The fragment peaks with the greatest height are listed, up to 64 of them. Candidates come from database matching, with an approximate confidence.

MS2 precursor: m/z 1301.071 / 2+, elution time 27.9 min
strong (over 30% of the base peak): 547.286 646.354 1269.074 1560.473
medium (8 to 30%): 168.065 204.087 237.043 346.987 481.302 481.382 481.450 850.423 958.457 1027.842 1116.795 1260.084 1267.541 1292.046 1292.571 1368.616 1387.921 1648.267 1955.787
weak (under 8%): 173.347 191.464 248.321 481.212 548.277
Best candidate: LAETEETDKSETM[Oxidation]ETEDVPTSSR
Estimated confidence: tentative, 60%
Other candidates: nothing close
Observed mass: 2600.127 Da
Identified fragments: 547.286 [y(5)], 646.354 [y(6)], 1267.541 [y(11)], 1269.074 [precursor-CH4SO++], 1292.046 [precursor-H2O++], 1292.571 [precursor-NH3++], 1368.616 [y(12)], 1955.787 [b(17)]

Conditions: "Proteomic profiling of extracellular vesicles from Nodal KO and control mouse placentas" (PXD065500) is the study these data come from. Taxon: Mus musculus. Conditions of this sample: material: placental extracellular vesicles; time: embryonic day 10.5; extract: size exclusion chromatography EVs, gel band. Proteolysis: trypsin. Acquisition instrument: Orbitrap Fusion.